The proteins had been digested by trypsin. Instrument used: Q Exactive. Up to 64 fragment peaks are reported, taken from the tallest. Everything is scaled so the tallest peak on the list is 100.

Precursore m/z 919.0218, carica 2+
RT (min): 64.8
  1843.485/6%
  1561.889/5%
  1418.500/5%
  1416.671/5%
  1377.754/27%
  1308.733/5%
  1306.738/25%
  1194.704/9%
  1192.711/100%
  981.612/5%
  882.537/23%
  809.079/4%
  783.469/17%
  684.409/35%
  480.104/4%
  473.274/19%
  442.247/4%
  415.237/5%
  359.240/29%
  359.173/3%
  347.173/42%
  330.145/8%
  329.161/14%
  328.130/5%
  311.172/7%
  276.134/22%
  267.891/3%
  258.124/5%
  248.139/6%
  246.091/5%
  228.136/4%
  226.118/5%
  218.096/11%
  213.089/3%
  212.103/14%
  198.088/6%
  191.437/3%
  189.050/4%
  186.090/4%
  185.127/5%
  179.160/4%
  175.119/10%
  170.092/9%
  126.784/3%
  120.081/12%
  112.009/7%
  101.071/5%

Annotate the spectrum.
y1 +R 175.12, y3 +AL 359.24, y6 +PLD 684.41, y7 +V 783.47, y8 +V 882.54, y9 +V 981.61, y11 +PN 1192.71, y12 +N 1306.74, y15 +AIA 1561.89, b2 +QF 276.13, b3 +A 347.17, b2-H2O 258.12, b3-H2O 329.16, b3-NH3 330.15, b4-H2O 442.25, a1 101.07, a2 248.14, internal-AI 185.13, internal-NP 212.10, internal-PNV 311.17, immonium F 120.08

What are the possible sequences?
QFAIANPNVVVPLDALR
Estimated probability: 99%

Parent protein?
Sarcosine reductase complex component B subunitalpha (TPE_0160, S6A2H8, Treponema pedis), residues 281 to 297.

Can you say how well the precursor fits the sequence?
The calculated value is m/z 919.0202, and the resulting error is +1.8 ppm.